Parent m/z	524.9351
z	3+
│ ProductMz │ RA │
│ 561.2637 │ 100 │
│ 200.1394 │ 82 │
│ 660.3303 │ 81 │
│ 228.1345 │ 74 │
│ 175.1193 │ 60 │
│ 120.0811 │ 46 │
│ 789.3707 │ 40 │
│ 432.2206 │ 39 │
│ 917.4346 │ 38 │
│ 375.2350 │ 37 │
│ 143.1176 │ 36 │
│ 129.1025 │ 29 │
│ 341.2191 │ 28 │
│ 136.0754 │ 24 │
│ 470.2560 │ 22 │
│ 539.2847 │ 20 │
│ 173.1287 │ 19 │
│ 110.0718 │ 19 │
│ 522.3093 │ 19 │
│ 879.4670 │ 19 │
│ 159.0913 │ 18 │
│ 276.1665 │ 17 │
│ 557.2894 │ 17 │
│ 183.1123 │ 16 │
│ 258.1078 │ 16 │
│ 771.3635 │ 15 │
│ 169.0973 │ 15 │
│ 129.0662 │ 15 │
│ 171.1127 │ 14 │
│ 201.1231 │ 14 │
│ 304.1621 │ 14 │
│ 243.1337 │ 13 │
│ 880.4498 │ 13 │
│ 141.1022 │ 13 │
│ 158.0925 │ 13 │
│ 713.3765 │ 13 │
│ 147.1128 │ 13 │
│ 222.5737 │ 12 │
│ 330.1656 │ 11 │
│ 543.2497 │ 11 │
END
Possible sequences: {"(cam)-AVLESVGAEVEQER": "90%"}
Elemental formula: C65H109N19O26
Theoretical neutral mass: 1571.7791 Da
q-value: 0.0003
Source protein: 60S acidic ribosomal protein P2 (BJF96_g7785, A0A2J8BW35)
Residues: 25-38
Organism: Verticillium dahliae
Precursor neutral mass: 1571.783 Da
Order taken from the database: E4-S5
Interpreted peaks: {"129.0662": "b1", "158.0925": "y1-NH3", "175.1193": "y1", "200.1394": "a2", "228.1345": "b2", "243.1337": "LE internal", "258.1078": "EQ internal", "304.1621": "y2", "330.1656": "LES internal", "341.2191": "b3", "432.2206": "y3", "539.2847": "b5-H2O", "543.2497": "y4-H2O", "557.2894": "b5", "561.2637": "y4", "660.3303": "y5", "713.3765": "b7", "771.3635": "y6-H2O", "789.3707": "y6", "917.4346": "y8"}

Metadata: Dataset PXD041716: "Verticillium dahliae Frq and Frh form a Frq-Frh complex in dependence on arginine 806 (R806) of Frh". The sample was prepared from Verticillium dahliae JR2. The sample: strain: JR2; material: mycelium; medium: simulated xylem medium; time: 2 days; extract: GFP pull-down eluate. Digestion enzyme: trypsin. MS used: Q Exactive HF. Fragment m/z values are singly charged equivalents where a charge could be assigned, and as recorded otherwise.